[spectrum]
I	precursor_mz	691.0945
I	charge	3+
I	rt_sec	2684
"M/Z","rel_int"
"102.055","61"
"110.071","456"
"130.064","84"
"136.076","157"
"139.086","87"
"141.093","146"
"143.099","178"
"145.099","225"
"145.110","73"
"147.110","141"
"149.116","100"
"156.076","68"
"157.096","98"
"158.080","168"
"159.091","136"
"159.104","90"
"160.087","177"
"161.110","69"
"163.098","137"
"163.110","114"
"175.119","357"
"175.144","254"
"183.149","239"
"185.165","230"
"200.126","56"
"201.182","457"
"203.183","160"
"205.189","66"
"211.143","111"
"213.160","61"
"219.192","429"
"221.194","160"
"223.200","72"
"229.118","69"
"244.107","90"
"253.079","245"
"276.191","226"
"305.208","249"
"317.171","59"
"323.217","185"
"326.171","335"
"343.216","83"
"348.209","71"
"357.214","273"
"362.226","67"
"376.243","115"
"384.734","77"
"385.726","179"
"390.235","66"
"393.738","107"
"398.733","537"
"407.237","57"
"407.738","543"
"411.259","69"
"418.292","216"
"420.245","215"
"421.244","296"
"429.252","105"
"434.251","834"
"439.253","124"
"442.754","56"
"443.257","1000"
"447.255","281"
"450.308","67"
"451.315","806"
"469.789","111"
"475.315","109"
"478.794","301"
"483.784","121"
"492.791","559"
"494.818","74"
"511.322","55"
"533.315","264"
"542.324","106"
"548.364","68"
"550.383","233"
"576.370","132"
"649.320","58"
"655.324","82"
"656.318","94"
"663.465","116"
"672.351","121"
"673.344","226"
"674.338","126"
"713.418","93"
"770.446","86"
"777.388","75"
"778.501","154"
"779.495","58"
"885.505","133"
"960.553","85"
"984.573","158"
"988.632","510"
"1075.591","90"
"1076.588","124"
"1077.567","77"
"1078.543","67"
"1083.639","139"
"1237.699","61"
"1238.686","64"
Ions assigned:
110.071 → imm H
183.149 → int PL-CO
185.165 → int LV-CO
211.143 → int PL
213.160 → int LV
229.118 → int LD
305.208 → cleaved tag
326.171 → int PLD
348.209 → b4-H2O^2
357.214 → b4^2
398.733 → b5-H2O^2
407.738 → b5^2
434.251 → b6-H2O^2
439.253 → int PLDL
443.257 → b6^2
451.315 → y1
475.315 → b2
483.784 → b7-H2O^2
492.791 → b7^2
494.818 → y6^2
533.315 → b8-H2O^2
542.324 → b8^2
548.364 → a3
550.383 → y2
663.465 → y3
713.418 → b4
778.501 → y4
885.505 → b6
984.573 → b7
988.632 → y6
1083.639 → b8
Proposed sequence: [+304.2054]-GITHTAVVPLDLVK[+304.2054], firm
Mods: an iTRAQ 8-plex tag on the N-terminus and an iTRAQ 8-plex tag on K14
Mass error: -2.2 ppm
Explained intensity: 49%
Cleavages seen: 10 of 13
Protein match: Phosphate carrier protein, mitochondrial (C7M84_008017, A0A3R7MZV2)
Position in protein: 64-77
Protein's organism: Penaeus vannamei
Observed mass: 2070.262 Da
Order not fixed by the main ion series: G1-I2, T3-H4, P9-L10

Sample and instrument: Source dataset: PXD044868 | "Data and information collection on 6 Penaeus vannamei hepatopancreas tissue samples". The biological material was derived from Penaeus vannamei. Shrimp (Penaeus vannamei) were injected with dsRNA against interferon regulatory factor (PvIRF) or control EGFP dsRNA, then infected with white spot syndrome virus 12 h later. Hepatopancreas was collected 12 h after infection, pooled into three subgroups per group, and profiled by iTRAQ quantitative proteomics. Experimental condition: material: hepatopancreas; treatment: white spot syndrome virus infection; time: 12 h post infection. Protease: trypsin. What were the spectra measured on? Q Exactive HF.